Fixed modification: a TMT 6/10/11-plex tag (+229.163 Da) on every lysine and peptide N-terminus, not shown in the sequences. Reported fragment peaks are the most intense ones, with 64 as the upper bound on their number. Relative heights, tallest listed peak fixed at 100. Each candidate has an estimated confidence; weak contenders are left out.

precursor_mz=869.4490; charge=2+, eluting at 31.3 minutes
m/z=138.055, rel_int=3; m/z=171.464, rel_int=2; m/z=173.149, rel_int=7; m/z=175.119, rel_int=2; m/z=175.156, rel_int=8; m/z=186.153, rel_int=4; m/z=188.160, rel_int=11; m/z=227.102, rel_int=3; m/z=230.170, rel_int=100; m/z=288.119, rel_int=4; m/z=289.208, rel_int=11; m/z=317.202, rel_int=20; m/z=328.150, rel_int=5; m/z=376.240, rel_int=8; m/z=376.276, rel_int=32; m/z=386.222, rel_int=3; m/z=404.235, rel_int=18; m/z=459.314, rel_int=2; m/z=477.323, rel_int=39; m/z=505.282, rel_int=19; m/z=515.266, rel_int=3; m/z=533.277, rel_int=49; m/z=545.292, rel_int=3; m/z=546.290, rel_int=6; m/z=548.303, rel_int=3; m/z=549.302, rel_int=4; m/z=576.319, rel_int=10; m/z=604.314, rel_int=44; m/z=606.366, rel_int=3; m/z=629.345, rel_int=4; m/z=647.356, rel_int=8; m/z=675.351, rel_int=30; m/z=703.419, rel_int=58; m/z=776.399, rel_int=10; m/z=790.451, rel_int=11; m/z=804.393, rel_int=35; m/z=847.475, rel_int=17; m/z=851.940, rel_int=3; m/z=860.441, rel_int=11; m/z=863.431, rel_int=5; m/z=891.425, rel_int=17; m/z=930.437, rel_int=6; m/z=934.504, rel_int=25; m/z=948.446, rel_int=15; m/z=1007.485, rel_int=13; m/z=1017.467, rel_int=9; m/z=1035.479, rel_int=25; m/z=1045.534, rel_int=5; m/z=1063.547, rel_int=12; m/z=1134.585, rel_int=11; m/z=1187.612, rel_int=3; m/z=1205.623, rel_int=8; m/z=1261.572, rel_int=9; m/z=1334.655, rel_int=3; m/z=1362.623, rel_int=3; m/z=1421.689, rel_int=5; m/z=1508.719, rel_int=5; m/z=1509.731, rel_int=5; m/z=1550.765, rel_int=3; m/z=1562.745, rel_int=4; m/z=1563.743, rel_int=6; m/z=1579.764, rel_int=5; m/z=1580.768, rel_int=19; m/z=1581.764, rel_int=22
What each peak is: 376.276 [y1 +K], 477.323 [y2 +T], 606.366 [y3 +E], 703.419 [y4 +P], 790.451 [y5 +S], 847.475 [y6 +G], 934.504 [y7 +S], 1063.547 [y8 +E], 1134.585 [y9 +A], 1205.623 [y10 +A], 1334.655 [y11 +E], 1421.689 [y12 +S], 317.202 [b1 +S], 404.235 [b2 +S], 533.277 [b3 +E], 604.314 [b4 +A], 675.351 [b5 +A], 804.393 [b6 +E], 891.425 [b7 +S], 948.446 [b8 +G], 1035.479 [b9 +S], 1261.572 [b11 +PE], 1362.623 [b12 +T], 459.314 [y2-H2O], 1045.534 [y8-H2O], 1187.612 [y10-H2O], 386.222 [b2-H2O], 515.266 [b3-H2O], 930.437 [b8-H2O], 1017.467 [b9-H2O], 289.208 [a1], 376.240 [a2], 505.282 [a3], 576.319 [a4], 647.356 [a5], 776.399 [a6], 863.431 [a7], 1007.485 [a9], 860.441 [prec-H2O^2], 227.102 [internal-PE], 288.119 [internal-SEA], 328.150 [internal-PET], 230.170 [tag ion]
Top hit: SSEAAESGSPETK
Confidence: high
Elemental formula: C66[13C]8H122N16[15N]2O29
Theoretical neutral mass: 1736.8834 Da
Error: +0.0 ppm
Backbone bonds with an ion: 12 of 12
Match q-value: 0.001
Source protein: Small ribosomal subunit protein mS22 (MRPS22, P82650)
Location: 54-66
Species: Homo sapiens
Observed mass: 1736.883 Da
Termini: one end was not made by the enzyme

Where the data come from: The origin of the sample is Homo sapiens. FASP trypsin digestion, 6-plex TMT labelling, HPLC peptide fractionation, TiO2 phosphopeptide enrichment; nano-LC (EASY-nLC 1000) C18 gradient with formic acid/acetonitrile, Orbitrap Exploris 480, DDA top-15 HCD. Conditions of this sample: strain: HUDEP2; material: cells; mixed conditions: wild type and HBB knockout. Proteolytic enzyme: trypsin. Fragmentation by HCD.